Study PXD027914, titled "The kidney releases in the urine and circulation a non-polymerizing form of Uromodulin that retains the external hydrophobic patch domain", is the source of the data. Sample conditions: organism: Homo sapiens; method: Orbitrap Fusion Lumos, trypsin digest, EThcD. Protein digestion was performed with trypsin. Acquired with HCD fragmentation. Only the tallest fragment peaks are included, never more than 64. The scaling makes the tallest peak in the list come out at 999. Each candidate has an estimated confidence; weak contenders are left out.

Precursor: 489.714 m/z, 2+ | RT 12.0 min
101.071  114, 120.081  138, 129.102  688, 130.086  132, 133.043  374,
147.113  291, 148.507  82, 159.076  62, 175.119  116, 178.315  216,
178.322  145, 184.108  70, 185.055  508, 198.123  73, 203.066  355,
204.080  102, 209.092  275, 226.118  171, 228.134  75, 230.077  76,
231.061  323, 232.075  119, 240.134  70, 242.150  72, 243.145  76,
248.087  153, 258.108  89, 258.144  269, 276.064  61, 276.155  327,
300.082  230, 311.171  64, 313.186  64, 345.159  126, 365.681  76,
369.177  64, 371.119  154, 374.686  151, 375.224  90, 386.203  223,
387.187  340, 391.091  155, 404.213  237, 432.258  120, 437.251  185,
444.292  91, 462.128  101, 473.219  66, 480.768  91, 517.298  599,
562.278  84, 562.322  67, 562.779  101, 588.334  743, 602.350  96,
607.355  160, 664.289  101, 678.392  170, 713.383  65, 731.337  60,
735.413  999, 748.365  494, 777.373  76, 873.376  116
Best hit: DDC[Carbamidomethyl]ALQEK, firm
PTMs: carbamidomethylation on C3
Formula: C38H63N11O17S
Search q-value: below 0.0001
Observed mass: 977.413 Da
Order taken from the database: none
Assigned peaks: 101.071 is immonium Q, 129.102 is y1-H2O, 130.086 is y1-NH3, 133.043 is immonium C(cam), 147.113 is y1, 203.066 is a2, 204.080 is int C[Carbamidomethyl]A-CO, 231.061 is b2, 232.075 is int C[Carbamidomethyl]A, 242.150 is int LQ, 258.108 is int QE, 258.144 is y2-H2O, 276.064 is int DC[Carbamidomethyl], 276.155 is y2, 313.186 is int ALQ, 345.159 is int C[Carbamidomethyl]AL, 365.681 is y6-H2O++, 374.686 is y6++, 386.203 is y3-H2O, 387.187 is y3-NH3, 391.091 is b3, 404.213 is y3, 462.128 is b4, 473.219 is int C[Carbamidomethyl]ALQ, 517.298 is y4, 588.334 is y5, 731.337 is y6-NH3, 748.365 is y6